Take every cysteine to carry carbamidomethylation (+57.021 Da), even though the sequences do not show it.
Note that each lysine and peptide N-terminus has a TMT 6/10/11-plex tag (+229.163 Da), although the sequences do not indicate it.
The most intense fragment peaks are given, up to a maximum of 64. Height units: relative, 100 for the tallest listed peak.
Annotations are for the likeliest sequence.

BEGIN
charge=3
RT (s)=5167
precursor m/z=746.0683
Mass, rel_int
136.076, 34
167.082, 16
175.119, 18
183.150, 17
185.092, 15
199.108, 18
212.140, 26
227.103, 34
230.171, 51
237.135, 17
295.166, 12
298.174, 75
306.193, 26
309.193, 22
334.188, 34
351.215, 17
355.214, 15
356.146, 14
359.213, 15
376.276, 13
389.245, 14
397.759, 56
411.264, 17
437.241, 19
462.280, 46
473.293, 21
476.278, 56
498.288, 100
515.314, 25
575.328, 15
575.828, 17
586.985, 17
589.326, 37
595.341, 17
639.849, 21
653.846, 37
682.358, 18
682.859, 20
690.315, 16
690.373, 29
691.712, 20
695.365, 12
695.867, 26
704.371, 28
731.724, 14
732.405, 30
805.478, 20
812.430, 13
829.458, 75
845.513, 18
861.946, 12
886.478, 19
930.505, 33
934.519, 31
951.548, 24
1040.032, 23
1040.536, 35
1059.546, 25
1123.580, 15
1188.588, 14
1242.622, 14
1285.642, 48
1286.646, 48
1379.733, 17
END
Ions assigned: 136.076 = Y immonium | 167.082 = int PS-H2O | 185.092 = int PS | 199.108 = int TP | 227.103 = int EP | 230.171 = intact tag | 295.166 = y2 | 298.174 = b3-NH3++ | 351.215 = int RPP | 355.214 = b4++ | 356.146 = int EPE | 359.213 = b1 | 437.241 = int PPIE | 476.278 = b6++ | 498.288 = b2-NH3 | 515.314 = b2 | 589.326 = b8++ | 595.341 = b3-NH3 | 653.846 = b9++ | 695.365 = b10-H2O++ | 704.371 = b10++ | 732.405 = y6 | 805.478 = b5-NH3 | 812.430 = y7-NH3 | 829.458 = y7 | 930.505 = y8 | 934.519 = b6-NH3 | 951.548 = b6 | 1059.546 = y9 | 1188.588 = y10 | 1285.642 = y11 | 1286.646 = y11 isotope
Possible sequences: {"ERPPIEPEETPPRPSLY": "secure"}
PTMs: only the fixed ones
Molecular formula: C98[13C]4H159N24[15N]O31
Bond coverage: 10 of 16
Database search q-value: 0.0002
Taxon: Mus musculus
Residues whose order the peaks leave open: I5-E6, P12-S15, L16-Y17

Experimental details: Organism: Mus musculus. Sample conditions: material: spinal cord, Triton X-100 insoluble fraction; extract: 0.5% Triton X-100 insoluble fraction. Enzyme: trypsin. Spectra from Orbitrap Fusion Lumos.